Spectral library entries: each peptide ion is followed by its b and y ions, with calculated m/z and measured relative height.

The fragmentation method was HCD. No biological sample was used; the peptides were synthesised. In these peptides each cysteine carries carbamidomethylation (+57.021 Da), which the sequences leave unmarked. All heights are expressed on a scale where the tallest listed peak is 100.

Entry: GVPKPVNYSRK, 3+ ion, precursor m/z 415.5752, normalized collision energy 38
- 147.113 Th, 50 = y(1)
- 157.097 Th, 20 = b(2)
- 254.150 Th, 5 = b(3)
- 334.180 Th, 5 = y(5)^2+
- 390.246 Th, 12 = y(3)
- 432.240 Th, 41 = y(7)^2+
- 496.288 Th, 6 = y(8)^2+
- 553.309 Th, 15 = y(4)
- 667.352 Th, 45 = y(5)
- 766.421 Th, 16 = y(6)
- 863.473 Th, 100 = y(7)

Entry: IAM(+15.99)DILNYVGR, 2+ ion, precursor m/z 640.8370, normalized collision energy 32
- 175.119 Th, 6 = y(1)
- 185.128 Th, 19 = b(2)
- 232.140 Th, 20 = y(2)
- 331.209 Th, 13 = y(3)
- 332.164 Th, 8 = b(3)
- 447.191 Th, 26 = b(4)
- 494.272 Th, 19 = y(4)
- 548.776 Th, 3 = y(9)^2+
- 560.275 Th, 7 = b(5)
- 584.295 Th, 2 = y(10)^2+
- 608.315 Th, 49 = y(5)
- 673.359 Th, 1 = b(6)
- 721.399 Th, 100 = y(6)
- 787.402 Th, 1 = b(7)
- 834.483 Th, 31 = y(7)
- 949.510 Th, 60 = y(8)
- 1096.546 Th, 14 = y(9)
- 1167.583 Th, 9 = y(10)

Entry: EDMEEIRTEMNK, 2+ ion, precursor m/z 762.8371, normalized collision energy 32
- 147.113 Th, 52 = y(1)
- 245.077 Th, 71 = b(2)
- 261.156 Th, 59 = y(2)
- 376.117 Th, 21 = b(3)
- 392.196 Th, 33 = y(3)
- 505.160 Th, 8 = b(4)
- 510.761 Th, 7 = y(8)^2+
- 575.282 Th, 17 = y(9)^2+
- 622.286 Th, 17 = y(5)
- 640.802 Th, 100 = y(10)^2+
- 698.316 Th, 41 = y(11)^2+
- 778.388 Th, 39 = y(6)
- 891.472 Th, 38 = y(7)
- 903.388 Th, 8 = b(7)
- 1004.435 Th, 19 = b(8)
- 1020.514 Th, 50 = y(8)
- 1133.478 Th, 56 = b(9)
- 1149.557 Th, 42 = y(9)
- 1264.518 Th, 47 = b(10)
- 1280.597 Th, 17 = y(10)
- 1378.561 Th, 32 = b(11)

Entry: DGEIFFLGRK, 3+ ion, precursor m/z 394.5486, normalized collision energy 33
- 147.113 Th, 47 = y(1)
- 173.056 Th, 17 = b(2)
- 237.163 Th, 11 = y(4)^2+
- 302.098 Th, 39 = b(3)
- 310.698 Th, 21 = y(5)^2+
- 360.235 Th, 67 = y(3)
- 384.232 Th, 34 = y(6)^2+
- 415.182 Th, 12 = b(4)
- 440.774 Th, 10 = y(7)^2+
- 473.319 Th, 96 = y(4)
- 505.295 Th, 4 = y(8)^2+
- 533.806 Th, 8 = y(9)^2+
- 562.251 Th, 5 = b(5)
- 620.388 Th, 100 = y(5)
- 767.456 Th, 55 = y(6)
- 880.540 Th, 6 = y(7)

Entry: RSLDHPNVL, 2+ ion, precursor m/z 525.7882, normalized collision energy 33
- 132.102 Th, 1 = y(1)
- 231.170 Th, 2 = y(2)
- 244.140 Th, 1 = b(2)
- 305.159 Th, 9 = b(5)^2+
- 345.213 Th, 1 = y(3)
- 353.685 Th, 3 = b(6)^2+
- 357.224 Th, 1 = b(3)
- 410.707 Th, 100 = b(7)^2+
- 442.266 Th, 16 = y(4)
- 460.241 Th, 27 = b(8)^2+
- 472.251 Th, 41 = b(4)
- 579.325 Th, 1 = y(5)
- 609.310 Th, 80 = b(5)
- 694.352 Th, 1 = y(6)
- 706.363 Th, 1 = b(6)
- 820.406 Th, 3 = b(7)
- 894.468 Th, 1 = y(8)
- 919.474 Th, 1 = b(8)

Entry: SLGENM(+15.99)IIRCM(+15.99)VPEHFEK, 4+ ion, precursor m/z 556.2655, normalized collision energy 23
- 147.113 Th, 1 = y(1)
- 201.123 Th, 14 = b(2)
- 258.145 Th, 1 = b(3)
- 387.187 Th, 1 = b(4)
- 393.693 Th, 2 = y(6)^2+
- 443.227 Th, 1 = y(7)^2+
- 450.209 Th, 1 = y(10)^3+
- 560.283 Th, 1 = y(4)
- 574.611 Th, 1 = y(13)^3+
- 595.786 Th, 1 = b(10)^2+
- 612.625 Th, 8 = y(14)^3+
- 649.636 Th, 2 = b(16)^3+
- 655.639 Th, 2 = y(15)^3+
- 669.304 Th, 5 = b(11)^2+
- 674.646 Th, 100 = y(16)^3+
- 689.325 Th, 1 = y(5)
- 712.341 Th, 2 = y(17)^3+
- 718.838 Th, 1 = b(12)^2+
- 731.352 Th, 4 = y(11)^2+
- 786.378 Th, 7 = y(6)
- 787.895 Th, 2 = y(12)^2+
- 861.412 Th, 1 = y(13)^2+
- 918.434 Th, 2 = y(14)^2+

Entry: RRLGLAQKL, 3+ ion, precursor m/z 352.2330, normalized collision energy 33
- 132.102 Th, 41 = y(1)
- 157.108 Th, 9 = b(2)^2+
- 213.650 Th, 3 = b(3)^2+
- 242.161 Th, 22 = b(4)^2+
- 260.197 Th, 16 = y(2)
- 298.703 Th, 48 = b(5)^2+
- 313.210 Th, 5 = b(2)
- 334.222 Th, 93 = b(6)^2+
- 398.251 Th, 100 = b(7)^2+
- 459.293 Th, 4 = y(4)
- 462.299 Th, 49 = b(8)^2+
- 483.315 Th, 6 = b(4)
- 596.399 Th, 21 = b(5)
- 667.436 Th, 25 = b(6)
- 795.495 Th, 7 = b(7)

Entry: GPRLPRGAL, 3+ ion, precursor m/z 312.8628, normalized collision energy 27
- 132.102 Th, 27 = y(1)
- 155.081 Th, 3 = b(2)
- 156.095 Th, 9 = b(3)^2+
- 203.139 Th, 1 = y(2)
- 212.637 Th, 1 = b(4)^2+
- 257.161 Th, 1 = y(5)^2+
- 261.163 Th, 2 = b(5)^2+
- 311.183 Th, 28 = b(3)
- 339.214 Th, 42 = b(6)^2+
- 367.725 Th, 98 = b(7)^2+
- 391.753 Th, 13 = y(7)^2+
- 403.243 Th, 100 = b(8)^2+
- 416.262 Th, 10 = y(4)
- 424.267 Th, 9 = b(4)
- 440.280 Th, 16 = y(8)^2+
- 513.314 Th, 40 = y(5)
- 521.319 Th, 1 = b(5)
- 626.398 Th, 2 = y(6)
- 734.442 Th, 4 = b(7)